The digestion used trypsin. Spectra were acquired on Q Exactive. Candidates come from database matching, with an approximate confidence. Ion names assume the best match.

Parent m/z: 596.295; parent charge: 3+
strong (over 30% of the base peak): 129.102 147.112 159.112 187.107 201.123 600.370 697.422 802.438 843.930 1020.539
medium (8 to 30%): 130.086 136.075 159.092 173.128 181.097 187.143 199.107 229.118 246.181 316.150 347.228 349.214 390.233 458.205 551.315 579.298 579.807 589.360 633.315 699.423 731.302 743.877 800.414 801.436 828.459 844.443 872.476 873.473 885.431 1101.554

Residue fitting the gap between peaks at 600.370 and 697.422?
The distance between the peaks is 97.052, which fits the residue mass of proline (P), 97.053.

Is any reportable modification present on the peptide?
No, there is none to report.

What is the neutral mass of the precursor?
1785.863 Da, which is the difference m/z − 1.00728 multiplied by 3.

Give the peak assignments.
129.102  y1-H2O
130.086  y1-NH3
147.112  y1
181.097  int(PT-H2O)
187.107  y4-NH3++
199.107  int(PT)
201.123  a2
229.118  b2
246.181  y2
349.214  y7++
390.233  y4
458.205  int(PTMQ)
551.315  int(PPLSGV)
600.370  y6
697.422  y7
828.459  y8
1101.554  y11

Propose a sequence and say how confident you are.
DLPTMQTGDMPPLSGVK
Confidence: 0.99

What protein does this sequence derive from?
Ankyrin 2 (ANK2, F7H4E8, Macaca mulatta), residues 3220 to 3236; the same sequence is also encoded elsewhere (other genes: 1).